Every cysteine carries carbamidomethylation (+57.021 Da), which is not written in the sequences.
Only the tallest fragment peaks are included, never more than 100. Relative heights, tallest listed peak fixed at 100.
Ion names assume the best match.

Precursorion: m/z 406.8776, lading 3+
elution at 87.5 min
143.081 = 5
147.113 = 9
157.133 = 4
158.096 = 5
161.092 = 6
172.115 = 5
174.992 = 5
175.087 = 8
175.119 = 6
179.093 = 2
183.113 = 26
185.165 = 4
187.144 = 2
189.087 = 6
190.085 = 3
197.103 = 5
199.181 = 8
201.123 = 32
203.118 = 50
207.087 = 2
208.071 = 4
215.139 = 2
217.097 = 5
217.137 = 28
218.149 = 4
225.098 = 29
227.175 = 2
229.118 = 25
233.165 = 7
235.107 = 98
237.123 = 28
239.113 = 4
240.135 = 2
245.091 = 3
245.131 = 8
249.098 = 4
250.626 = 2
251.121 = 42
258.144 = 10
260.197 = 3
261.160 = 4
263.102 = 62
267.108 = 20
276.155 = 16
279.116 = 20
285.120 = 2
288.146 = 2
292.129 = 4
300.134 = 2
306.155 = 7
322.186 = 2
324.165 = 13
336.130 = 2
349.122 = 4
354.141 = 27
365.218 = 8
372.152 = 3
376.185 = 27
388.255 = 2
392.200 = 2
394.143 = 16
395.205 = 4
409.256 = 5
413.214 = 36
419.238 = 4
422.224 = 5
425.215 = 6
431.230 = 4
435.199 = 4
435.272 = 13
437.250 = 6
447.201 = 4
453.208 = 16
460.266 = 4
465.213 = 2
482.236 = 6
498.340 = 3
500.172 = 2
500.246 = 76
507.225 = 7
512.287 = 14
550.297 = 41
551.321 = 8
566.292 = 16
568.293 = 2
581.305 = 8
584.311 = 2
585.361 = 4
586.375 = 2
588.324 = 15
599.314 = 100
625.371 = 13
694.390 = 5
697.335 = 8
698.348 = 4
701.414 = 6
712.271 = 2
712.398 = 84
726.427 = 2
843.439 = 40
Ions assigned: 147.113 y1 +K; 276.155 y2 +E; 413.214 y3 +H; 500.246 y4 +S; 250.626 y4++; 599.314 y5 +V; 712.398 y6 +I; 843.439 y7 +M; 422.224 y7++; 229.118 b2 +LD; 376.185 b3 +F; 507.225 b4 +M; 258.144 y2-H2O; 395.205 y3-H2O; 482.236 y4-H2O; 581.305 y5-H2O; 694.390 y6-H2O; 201.123 a2; 306.155 int. VSH-H2O; 324.165 int. VSH; 336.130 int. SHE-H2O; 354.141 int. SHE; 392.200 int. FMI; 394.143 int. DFM; 431.230 int. MIVS; 437.250 int. IVSH; 453.208 int. VSHE
Candidates, best first:
  LDFMIVSHEK | 0.99
Modified residues: none | Theoretical neutral mass: 1217.6114 Da | Matched intensity: 44% | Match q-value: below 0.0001 | Protein match: Protein translocase subunit SecD (secD, Q6MKZ2) | Organism: Bdellovibrio bacteriovorus | Residues the ladder does not order: L1-D2

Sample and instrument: Sample details: organism: Bdellovibrio bacteriovorus; material: cells; extract: whole cell extract; method: Q Exactive, HCD, 120 min gradient. Enzyme used for proteolysis: trypsin. How were the ions fragmented? By HCD.